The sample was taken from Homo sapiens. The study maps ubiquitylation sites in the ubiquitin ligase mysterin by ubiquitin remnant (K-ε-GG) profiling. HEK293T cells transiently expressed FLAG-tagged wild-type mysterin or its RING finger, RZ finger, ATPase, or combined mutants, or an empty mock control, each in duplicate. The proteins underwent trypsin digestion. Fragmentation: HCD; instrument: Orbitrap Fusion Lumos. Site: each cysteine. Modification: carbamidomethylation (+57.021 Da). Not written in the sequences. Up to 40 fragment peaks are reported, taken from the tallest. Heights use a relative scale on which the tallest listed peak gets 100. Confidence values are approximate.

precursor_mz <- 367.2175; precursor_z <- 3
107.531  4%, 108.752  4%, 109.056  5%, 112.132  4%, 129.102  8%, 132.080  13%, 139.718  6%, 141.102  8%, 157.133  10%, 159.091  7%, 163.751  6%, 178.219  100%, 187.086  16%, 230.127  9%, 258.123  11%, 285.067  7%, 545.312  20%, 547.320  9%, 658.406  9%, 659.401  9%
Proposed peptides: {"AWALLQK[+114.0429]R": "90%"}
Formula: C50H82N16O12
Calculated mass: 1098.6298 Da
Explained intensity: 21%
Bonds covered: 3 of 7
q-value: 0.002
Source protein: Bifunctional coenzyme A synthase (COASY, Q13057)
Location: 548-555
Protein's organism: Homo sapiens
Precursor neutral mass: 1098.631 Da
Residues whose order the peaks leave open: A1-W2, A3-L4, Q6-R8
Labelled peaks: 159.091 is imm. W, 230.127 is a2, 258.123 is b2, 545.312 is y3, 658.406 is y4